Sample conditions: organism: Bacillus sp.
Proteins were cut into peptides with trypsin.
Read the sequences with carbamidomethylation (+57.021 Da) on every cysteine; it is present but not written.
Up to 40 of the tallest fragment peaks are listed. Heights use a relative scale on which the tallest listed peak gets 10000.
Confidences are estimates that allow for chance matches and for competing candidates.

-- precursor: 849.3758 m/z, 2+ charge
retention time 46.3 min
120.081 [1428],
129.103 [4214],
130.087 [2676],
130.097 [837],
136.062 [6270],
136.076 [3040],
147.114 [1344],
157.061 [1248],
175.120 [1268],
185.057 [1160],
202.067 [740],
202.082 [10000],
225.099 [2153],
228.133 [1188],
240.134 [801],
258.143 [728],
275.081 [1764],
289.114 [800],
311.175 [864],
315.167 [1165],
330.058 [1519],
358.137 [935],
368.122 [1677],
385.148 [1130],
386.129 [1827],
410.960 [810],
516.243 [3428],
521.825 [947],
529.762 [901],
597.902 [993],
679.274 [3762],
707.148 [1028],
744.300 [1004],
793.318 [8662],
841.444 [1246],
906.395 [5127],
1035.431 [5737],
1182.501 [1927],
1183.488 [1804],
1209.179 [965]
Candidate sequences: {"SNSNLFEINCNEEK": "99%"}
Modifications: only the fixed ones
Precursor mass error: +0.5 ppm
Bonds covered: 8 of 13
Observed mass: 1696.737 Da
Stretches of unproven order: S1-N2, N4-L5, C10-E13
Peak annotations:
  120.081 immonium F
  129.103 y1-H2O
  130.087 y1-NH3
  147.114 y1
  185.057 b2-NH3
  202.082 b2
  228.133 internal NL
  258.143 y2-H2O
  275.081 internal NC
  289.114 b3
  315.167 internal SNL
  385.148 b4-H2O
  386.129 b4-NH3
  516.243 b5
  679.274 y5
  793.318 y6
  906.395 y7
  1035.431 y8
  1182.501 y9